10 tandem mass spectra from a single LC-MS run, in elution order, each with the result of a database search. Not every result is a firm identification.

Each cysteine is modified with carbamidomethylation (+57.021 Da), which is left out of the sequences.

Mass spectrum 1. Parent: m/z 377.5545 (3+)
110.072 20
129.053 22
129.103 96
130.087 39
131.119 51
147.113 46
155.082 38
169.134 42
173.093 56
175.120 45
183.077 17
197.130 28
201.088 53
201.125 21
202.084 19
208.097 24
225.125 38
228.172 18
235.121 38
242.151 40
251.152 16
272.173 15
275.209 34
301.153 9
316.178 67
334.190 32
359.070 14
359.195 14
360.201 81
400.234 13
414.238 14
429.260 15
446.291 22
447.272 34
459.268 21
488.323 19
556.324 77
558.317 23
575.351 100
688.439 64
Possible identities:
1. LQAEISNVKK as its M+1 isotope - weak, 60%
2. LQ[Deamidated]AEISNVKK - very weak, 30%
The extra dalton could be deamidation or an isotope peak.
From protein: Keratin, type II cytoskeletal 1b (KRT77, Q7Z794) | Protein's organism: Homo sapiens | Neutral mass: 1129.642 Da (M+1 peak)
Annotation for the first candidate:
- 147.11: y1
- 275.21: y2
- 488.32: y4
- 575.35: y5
- 688.44: y6
- 242.15: b2
- 129.10: y1-H2O
- 130.09: y1-NH3
- 225.13: b2-NH3
- 301.15: internal-SNV
- 414.24: internal-ISNV

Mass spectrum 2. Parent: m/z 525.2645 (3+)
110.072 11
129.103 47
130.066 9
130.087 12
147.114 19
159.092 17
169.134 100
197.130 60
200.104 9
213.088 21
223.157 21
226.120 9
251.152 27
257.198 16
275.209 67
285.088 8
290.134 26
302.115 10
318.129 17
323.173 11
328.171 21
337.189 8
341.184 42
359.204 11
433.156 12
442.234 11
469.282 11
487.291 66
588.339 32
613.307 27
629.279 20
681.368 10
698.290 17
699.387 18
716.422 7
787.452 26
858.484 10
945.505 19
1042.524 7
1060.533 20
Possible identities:
1. PVMWN[Deamidated]SAAQTPDKK - very strong, 99%
Calculated monoisotopic mass: 1572.7606 Da | From protein: Raftlin-2 (RFTN2, Q52LD8) | Protein's organism: Homo sapiens | Neutral mass: 1572.772 Da | Residues the ladder does not order: P1-V2, S6-Q9, P11-D12
Annotation:
- 147.11: y1
- 275.21: y2
- 487.29: y4
- 588.34: y5
- 945.51: y9
- 1060.53: y10
- 197.13: b2
- 328.17: b3
- 629.28: b5
- 129.10: y1-H2O
- 130.09: y1-NH3
- 257.20: y2-H2O
- 469.28: y4-H2O
- 1042.52: y10-H2O
- 169.13: a2
- 200.10: internal-AQ
- 213.09: internal-PD
- 290.13: internal-MW-CO
- 302.12: internal-WN[Deamidated]
- 318.13: internal-MW
- 341.18: internal-PDK
- 433.16: internal-MWN[Deamidated]
- 442.23: internal-TPDK
- 159.09: imm. W

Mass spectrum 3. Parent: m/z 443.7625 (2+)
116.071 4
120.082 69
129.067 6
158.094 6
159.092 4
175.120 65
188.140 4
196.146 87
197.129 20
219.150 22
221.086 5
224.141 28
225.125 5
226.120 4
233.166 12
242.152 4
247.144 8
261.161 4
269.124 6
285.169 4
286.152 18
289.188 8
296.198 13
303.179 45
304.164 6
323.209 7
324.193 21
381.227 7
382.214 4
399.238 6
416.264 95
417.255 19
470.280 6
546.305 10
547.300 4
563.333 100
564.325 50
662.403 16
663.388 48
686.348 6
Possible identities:
1. [Gln->pyro-Glu]-QIVFLQR - very strong, 99%
Calculated monoisotopic mass: 885.5072 Da | Neutral mass: 885.510 Da | Residues the ladder does not order: Q1-I2
Annotation:
- 175.12: y1
- 303.18: y2
- 416.26: y3
- 563.33: y4
- 662.40: y5
- 225.13: b2
- 324.19: b3
- 158.09: y1-NH3
- 285.17: y2-H2O
- 286.15: y2-NH3
- 399.24: y3-NH3
- 546.31: y4-NH3
- 197.13: a2
- 296.20: a3
- 219.15: internal-VF-CO
- 233.17: internal-FL-CO
- 242.15: internal-LQ
- 247.14: internal-VF
- 261.16: internal-FL
- 120.08: imm. F

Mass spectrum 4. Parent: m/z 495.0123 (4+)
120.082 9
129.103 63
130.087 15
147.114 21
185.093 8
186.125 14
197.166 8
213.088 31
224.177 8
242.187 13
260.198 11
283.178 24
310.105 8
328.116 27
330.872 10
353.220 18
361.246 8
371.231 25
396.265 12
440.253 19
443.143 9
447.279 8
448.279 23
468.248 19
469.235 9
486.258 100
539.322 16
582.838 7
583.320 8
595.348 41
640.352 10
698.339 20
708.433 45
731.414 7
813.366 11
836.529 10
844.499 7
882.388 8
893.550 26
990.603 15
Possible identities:
1. KLEDPDDSSPGKIFSTLK - very strong, 99%
Calculated monoisotopic mass: 1976.0102 Da | From protein: Raftlin-2 (RFTN2, Q52LD8) | Protein's organism: Homo sapiens | Neutral mass: 1976.020 Da | Residues the ladder does not order: K1-L2, P5-D6
Annotation:
- 147.11: y1
- 260.20: y2
- 361.25: y3
- 448.28: y4
- 595.35: y5
- 708.43: y6
- 836.53: y7
- 893.55: y8
- 447.28: y8(2+)
- 990.60: y9
- 330.87: y9(3+)
- 539.32: y10(2+)
- 582.84: y11(2+)
- 640.35: y12(2+)
- 242.19: b2
- 371.23: b3
- 486.26: b4
- 698.34: b6
- 813.37: b7
- 129.10: y1-H2O
- 130.09: y1-NH3
- 224.18: b2-H2O
- 353.22: b3-H2O
- 468.25: b4-H2O
- 469.24: b4-NH3
- 882.39: b8-H2O
- 185.09: internal-SP
- 186.13: internal-GK
- 213.09: internal-DP
- 283.18: internal-PGK
- 328.12: internal-DPD
- 396.27: internal-PGKI
- 443.14: internal-DPDD
- 120.08: imm. F

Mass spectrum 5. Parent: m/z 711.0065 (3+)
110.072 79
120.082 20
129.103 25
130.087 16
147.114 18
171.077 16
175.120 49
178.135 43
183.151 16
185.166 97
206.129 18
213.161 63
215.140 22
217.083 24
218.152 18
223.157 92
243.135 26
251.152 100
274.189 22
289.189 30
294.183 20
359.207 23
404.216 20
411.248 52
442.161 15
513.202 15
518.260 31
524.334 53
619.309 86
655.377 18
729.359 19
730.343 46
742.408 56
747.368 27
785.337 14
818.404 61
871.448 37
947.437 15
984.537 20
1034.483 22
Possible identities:
1. [Acetyl]-LVIEECPLTSEAQTNDAAK - strong, 90%
Calculated monoisotopic mass: 2130.0151 Da | From protein: Raftlin-2 (RFTN2, Q52LD8) | Protein's organism: Homo sapiens | Neutral mass: 2129.998 Da | Residues the ladder does not order: L1-T9, S10-E11
Annotation:
- 147.11: y1
- 218.15: y2
- 289.19: y3
- 404.22: y4
- 518.26: y5
- 619.31: y6
- 747.37: y7
- 818.40: y8
- 1034.48: y10
- 129.10: y1-H2O
- 130.09: y1-NH3
- 729.36: y7-H2O
- 730.34: y7-NH3

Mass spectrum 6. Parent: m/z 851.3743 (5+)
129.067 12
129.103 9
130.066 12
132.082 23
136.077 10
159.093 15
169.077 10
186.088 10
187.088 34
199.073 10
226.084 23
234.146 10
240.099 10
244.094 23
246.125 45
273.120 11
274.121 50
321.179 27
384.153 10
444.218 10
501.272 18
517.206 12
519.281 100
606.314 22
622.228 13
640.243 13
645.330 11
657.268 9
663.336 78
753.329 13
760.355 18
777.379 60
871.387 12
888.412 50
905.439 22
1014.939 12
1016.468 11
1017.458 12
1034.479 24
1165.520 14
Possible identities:
1. SWNEGTLSGQSSESGIEEELHHESGQYQMEQNGSPTSSK as its M+1 isotope - moderate, 80%
2. something else - very weak, 20%
Neutral mass: 4251.835 Da (M+1 peak)
Annotation:
- 234.15: y2
- 321.18: y3
- 519.28: y5
- 606.31: y6
- 663.34: y7
- 777.38: y8
- 905.44: y9
- 1034.48: y10
- 1165.52: y11
- 274.12: b2
- 517.21: b4
- 129.10: y1-H2O
- 501.27: y5-H2O
- 645.33: y7-H2O
- 760.36: y8-NH3
- 888.41: y9-NH3
- 444.22: y9-H2O(2+)
- 1016.47: y10-H2O
- 1017.46: y10-NH3
- 657.27: b6-H2O
- 246.13: a2
- 186.09: internal-GQ
- 226.08: internal-NE-H2O
- 244.09: internal-NE
- 273.12: internal-SGQ
- 136.08: imm. Y
- 159.09: imm. W

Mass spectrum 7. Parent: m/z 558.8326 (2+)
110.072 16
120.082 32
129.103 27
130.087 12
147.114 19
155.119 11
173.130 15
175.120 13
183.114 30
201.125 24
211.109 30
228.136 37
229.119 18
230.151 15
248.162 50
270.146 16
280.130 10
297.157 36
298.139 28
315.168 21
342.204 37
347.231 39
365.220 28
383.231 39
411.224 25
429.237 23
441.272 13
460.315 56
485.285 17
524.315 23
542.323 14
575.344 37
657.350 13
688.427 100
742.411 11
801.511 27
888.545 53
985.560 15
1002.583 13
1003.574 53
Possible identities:
1. IN[Deamidated]SILDIVTK - very strong, 98%
Calculated monoisotopic mass: 1115.6438 Da | From protein: Raftlin-2 (RFTN2, Q52LD8) | Protein's organism: Homo sapiens | Neutral mass: 1115.651 Da | Residues the ladder does not order: none
Annotation:
- 147.11: y1
- 248.16: y2
- 347.23: y3
- 460.32: y4
- 575.34: y5
- 688.43: y6
- 801.51: y7
- 888.55: y8
- 1003.57: y9
- 229.12: b2
- 429.24: b4
- 542.32: b5
- 657.35: b6
- 129.10: y1-H2O
- 130.09: y1-NH3
- 230.15: y2-H2O
- 985.56: y9-H2O
- 211.11: b2-H2O
- 298.14: b3-H2O
- 411.22: b4-H2O
- 524.32: b5-H2O
- 201.13: a2
- 342.20: internal-ILD
- 441.27: internal-LDIV

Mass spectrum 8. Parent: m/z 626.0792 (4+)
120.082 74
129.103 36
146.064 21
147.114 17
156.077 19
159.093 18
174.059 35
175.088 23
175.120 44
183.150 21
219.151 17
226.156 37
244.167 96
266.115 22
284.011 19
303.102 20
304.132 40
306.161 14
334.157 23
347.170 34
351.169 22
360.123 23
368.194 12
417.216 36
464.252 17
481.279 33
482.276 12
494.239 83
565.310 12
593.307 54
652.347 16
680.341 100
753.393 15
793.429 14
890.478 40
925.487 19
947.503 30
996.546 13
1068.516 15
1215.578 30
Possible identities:
1. [Gln->pyro-Glu]-QGLSLIDSFVFWETSKGEHLPK - weak, 60%
2. something else - weak, 40%
Neutral mass: 2500.288 Da
Annotation:
- 147.11: y1
- 244.17: y2
- 996.55: y9
- 129.10: y1-H2O
- 226.16: y2-H2O
- 351.17: b4-H2O
- 464.25: b5-H2O
- 120.08: imm. F
- 159.09: imm. W

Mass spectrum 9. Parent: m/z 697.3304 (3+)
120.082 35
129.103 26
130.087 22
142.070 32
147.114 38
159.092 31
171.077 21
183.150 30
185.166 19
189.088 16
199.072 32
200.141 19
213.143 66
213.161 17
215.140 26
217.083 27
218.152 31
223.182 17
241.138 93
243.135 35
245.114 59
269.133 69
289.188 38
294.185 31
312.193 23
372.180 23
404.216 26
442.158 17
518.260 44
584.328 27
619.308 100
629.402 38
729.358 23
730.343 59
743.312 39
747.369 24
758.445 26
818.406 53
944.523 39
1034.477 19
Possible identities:
1. LVIEECPLTSEAQTNDAAK as its M+1 isotope - strong, 90%
Calculated monoisotopic mass: 2088.0045 Da | From protein: Raftlin-2 (RFTN2, Q52LD8) | Protein's organism: Homo sapiens | Neutral mass: 2088.969 Da (M+1 peak) | Residues the ladder does not order: L1-V2, I3-E5, C6-T9, S10-E11
Annotation:
- 147.11: y1
- 218.15: y2
- 289.19: y3
- 404.22: y4
- 518.26: y5
- 619.31: y6
- 747.37: y7
- 818.41: y8
- 1034.48: y10
- 213.16: b2
- 584.33: b5
- 129.10: y1-H2O
- 130.09: y1-NH3
- 200.14: y2-H2O
- 729.36: y7-H2O
- 730.34: y7-NH3
- 185.17: a2
- 294.19: internal-PLT-H2O
- 312.19: internal-PLT
- 372.18: internal-IEE

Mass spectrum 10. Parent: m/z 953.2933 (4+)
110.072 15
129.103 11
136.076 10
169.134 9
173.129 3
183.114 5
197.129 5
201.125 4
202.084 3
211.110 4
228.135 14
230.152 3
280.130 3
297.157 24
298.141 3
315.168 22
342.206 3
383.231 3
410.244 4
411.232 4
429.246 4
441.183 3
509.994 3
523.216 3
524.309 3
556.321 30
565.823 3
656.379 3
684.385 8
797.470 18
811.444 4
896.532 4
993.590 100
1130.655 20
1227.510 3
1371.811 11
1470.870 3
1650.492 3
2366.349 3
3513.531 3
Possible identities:
1. INSILDIVTKVENYYLKGYIVGAIHPVIQPVGQR - strong, 90%
Calculated monoisotopic mass: 3809.1244 Da | From protein: Raftlin-2 (RFTN2, Q52LD8) | Protein's organism: Homo sapiens | Neutral mass: 3809.144 Da | Residues the ladder does not order: I1-N2, I4-I20, G22-I24, P30-R34
Annotation:
- 556.32: y5
- 684.39: y6
- 797.47: y7
- 896.53: y8
- 993.59: y9
- 1130.66: y10
- 565.82: y10(2+)
- 1371.81: y13
- 1470.87: y14
- 228.14: b2
- 315.17: b3
- 211.11: b2-NH3
- 297.16: b3-H2O
- 298.14: b3-NH3
- 410.24: b4-H2O
- 411.23: b4-NH3
- 524.31: b5-NH3
- 169.13: internal-PV-CO
- 173.13: internal-SI-CO
- 183.11: internal-SI-H2O
- 197.13: internal-PV
- 201.13: internal-SI
- 202.08: internal-NS
- 230.15: internal-TK
- 342.21: internal-ILD
- 110.07: imm. H
- 136.08: imm. Y

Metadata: The analysed material came from Homo sapiens. The digest was prepared with trypsin. How were the ions fragmented? By HCD.